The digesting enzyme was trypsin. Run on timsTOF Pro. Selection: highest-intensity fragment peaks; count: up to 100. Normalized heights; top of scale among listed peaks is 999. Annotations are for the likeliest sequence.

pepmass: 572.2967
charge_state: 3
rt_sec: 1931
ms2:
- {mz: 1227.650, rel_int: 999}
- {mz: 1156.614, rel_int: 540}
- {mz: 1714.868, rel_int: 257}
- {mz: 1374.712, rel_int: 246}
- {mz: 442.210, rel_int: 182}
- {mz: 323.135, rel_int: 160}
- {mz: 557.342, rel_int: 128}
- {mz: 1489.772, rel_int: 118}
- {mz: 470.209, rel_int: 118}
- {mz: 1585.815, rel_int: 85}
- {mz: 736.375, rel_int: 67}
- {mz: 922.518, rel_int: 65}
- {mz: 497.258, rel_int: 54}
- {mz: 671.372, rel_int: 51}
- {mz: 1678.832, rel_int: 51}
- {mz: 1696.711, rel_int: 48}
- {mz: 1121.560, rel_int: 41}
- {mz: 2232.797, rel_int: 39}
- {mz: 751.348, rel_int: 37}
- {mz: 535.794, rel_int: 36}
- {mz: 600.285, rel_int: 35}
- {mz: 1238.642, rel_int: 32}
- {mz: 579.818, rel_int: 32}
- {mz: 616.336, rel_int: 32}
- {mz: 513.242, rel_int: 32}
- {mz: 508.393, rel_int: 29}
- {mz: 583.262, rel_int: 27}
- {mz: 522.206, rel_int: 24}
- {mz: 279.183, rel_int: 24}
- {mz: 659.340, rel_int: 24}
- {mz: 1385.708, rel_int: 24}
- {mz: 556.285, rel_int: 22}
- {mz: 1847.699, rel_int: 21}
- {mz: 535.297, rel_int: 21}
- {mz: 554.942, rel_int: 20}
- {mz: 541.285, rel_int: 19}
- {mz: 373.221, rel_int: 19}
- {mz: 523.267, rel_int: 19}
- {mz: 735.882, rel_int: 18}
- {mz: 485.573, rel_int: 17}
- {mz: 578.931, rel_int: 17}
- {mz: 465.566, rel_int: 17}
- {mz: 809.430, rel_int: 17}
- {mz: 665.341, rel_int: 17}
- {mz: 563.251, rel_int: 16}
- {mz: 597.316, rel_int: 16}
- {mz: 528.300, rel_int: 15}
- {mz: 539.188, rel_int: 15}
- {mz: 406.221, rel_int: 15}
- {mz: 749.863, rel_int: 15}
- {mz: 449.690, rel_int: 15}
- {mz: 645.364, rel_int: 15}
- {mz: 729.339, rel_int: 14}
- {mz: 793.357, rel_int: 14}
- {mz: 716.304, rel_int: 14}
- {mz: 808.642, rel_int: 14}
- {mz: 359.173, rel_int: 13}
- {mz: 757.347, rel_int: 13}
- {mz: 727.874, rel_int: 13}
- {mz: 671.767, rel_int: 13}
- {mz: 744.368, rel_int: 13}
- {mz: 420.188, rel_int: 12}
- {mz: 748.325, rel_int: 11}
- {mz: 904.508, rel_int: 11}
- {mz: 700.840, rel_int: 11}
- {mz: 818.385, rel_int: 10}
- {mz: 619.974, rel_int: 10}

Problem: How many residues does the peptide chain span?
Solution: It contains 15 residues.

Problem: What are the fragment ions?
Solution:
ion	m/z
b3-H2O+	323.14
int PNF	359.17
int NFAS	420.19
b4-H2O+	470.21
b9-H2O++	513.24
y9++	535.30
y5+	557.34
y13-H2O++	735.88
y13-NH3++	736.38
b7+	793.36
y7+	809.43
y8-H2O+	904.51
y8+	922.52
y10+	1156.61
y11+	1227.65
y12+	1374.71
y14+	1585.82
precursor+	1714.87

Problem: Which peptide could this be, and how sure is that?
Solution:
  EPNFASFLHDPTIAR (confidence 0.99)